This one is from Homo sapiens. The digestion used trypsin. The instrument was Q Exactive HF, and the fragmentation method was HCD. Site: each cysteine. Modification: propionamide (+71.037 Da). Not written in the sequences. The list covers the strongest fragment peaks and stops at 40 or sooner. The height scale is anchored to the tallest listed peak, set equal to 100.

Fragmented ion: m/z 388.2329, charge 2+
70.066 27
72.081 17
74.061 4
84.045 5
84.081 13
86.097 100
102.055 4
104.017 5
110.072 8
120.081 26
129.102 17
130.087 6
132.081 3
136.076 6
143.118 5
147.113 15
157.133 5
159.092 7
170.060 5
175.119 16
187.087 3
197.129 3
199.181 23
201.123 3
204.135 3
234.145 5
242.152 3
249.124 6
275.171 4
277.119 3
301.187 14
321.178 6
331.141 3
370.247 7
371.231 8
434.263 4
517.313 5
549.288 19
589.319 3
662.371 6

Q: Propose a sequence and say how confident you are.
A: LIDLSSK
Assignment confidence: 98%

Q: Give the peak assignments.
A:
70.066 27 ?
72.081 17 ?
74.061 4 ?
84.045 5 ?
84.081 13 imm. K-NH3
86.097 100 imm. L/I
102.055 4 ?
104.017 5 ?
110.072 8 ?
120.081 26 ?
129.102 17 y1-H2O
130.087 6 y1-NH3
132.081 3 ?
136.076 6 ?
143.118 5 ?
147.113 15 y1
157.133 5 ?
159.092 7 ?
170.060 5 ?
175.119 16 ?
187.087 3 ?
197.129 3 ?
199.181 23 a2
201.123 3 internal-LS
204.135 3 ?
234.145 5 y2
242.152 3 ?
249.124 6 ?
275.171 4 ?
277.119 3 ?
301.187 14 ?
321.178 6 y3
331.141 3 ?
370.247 7 ?
371.231 8 ?
434.263 4 y4
517.313 5 ?
549.288 19 y5
589.319 3 ?
662.371 6 y6

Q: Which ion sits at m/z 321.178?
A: m/z 321.178 = y3; the last 3 residues (SSK), charge 1+.

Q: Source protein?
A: CWF19-like protein 2 (CWF19L2, Q2TBE0), residues 802 to 808 (other genes whose proteins hold it: 1).